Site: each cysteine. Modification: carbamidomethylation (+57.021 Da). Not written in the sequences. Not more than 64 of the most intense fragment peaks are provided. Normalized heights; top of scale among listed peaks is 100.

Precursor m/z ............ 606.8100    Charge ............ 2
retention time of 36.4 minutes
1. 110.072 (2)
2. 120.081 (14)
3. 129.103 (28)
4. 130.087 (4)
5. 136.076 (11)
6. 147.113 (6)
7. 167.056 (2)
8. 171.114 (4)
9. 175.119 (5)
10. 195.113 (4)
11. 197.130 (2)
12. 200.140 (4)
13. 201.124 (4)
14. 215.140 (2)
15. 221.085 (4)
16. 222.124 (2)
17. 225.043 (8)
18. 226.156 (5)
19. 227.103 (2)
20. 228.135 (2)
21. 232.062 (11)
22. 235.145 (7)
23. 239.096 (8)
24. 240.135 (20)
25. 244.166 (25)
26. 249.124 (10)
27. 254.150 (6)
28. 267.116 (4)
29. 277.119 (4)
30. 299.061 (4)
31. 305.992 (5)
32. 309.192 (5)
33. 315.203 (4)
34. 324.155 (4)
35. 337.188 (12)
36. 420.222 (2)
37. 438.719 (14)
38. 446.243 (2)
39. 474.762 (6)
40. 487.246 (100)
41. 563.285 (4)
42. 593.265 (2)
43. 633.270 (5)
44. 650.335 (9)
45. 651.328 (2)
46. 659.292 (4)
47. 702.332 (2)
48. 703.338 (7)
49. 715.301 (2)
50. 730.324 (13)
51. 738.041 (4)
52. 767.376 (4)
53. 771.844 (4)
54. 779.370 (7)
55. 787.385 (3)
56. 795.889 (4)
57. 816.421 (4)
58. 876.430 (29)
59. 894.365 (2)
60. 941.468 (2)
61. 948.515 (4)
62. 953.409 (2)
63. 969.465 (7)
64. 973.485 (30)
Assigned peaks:
- 487.246: y9++
- 973.485: y9
- 876.430: y8
- 129.103: y1-H2O
- 244.166: y2
- 240.135: b2
- 120.081: F immonium
- 438.719: y8++
- 337.188: b3
- 650.335: y6
- 147.113: y1
- 633.270: PEGFMA internal
- 309.192: a3
- 226.156: y2-H2O
- 563.285: b5
- 659.292: PPEGFM internal
- 130.087: y1-NH3
- 767.376: b7
- 324.155: PPE internal
- 195.113: PP internal
- 315.203: y3
- 222.124: b2-H2O
- 227.103: PE internal
- 446.243: y4
Sequence: [-17.0265]-QKPPEGFMAPK - 99%
Modifications: cyclisation to pyroglutamate on the N-terminus | Chemical formula: C56H85N13O15S | Theoretical neutral mass: 1211.6009 Da | Mass error: +3.8 ppm | Organism: Homo sapiens | Neutral mass: 1211.605 Da

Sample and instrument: Sample: Homo sapiens. Which fragmentation method? HCD.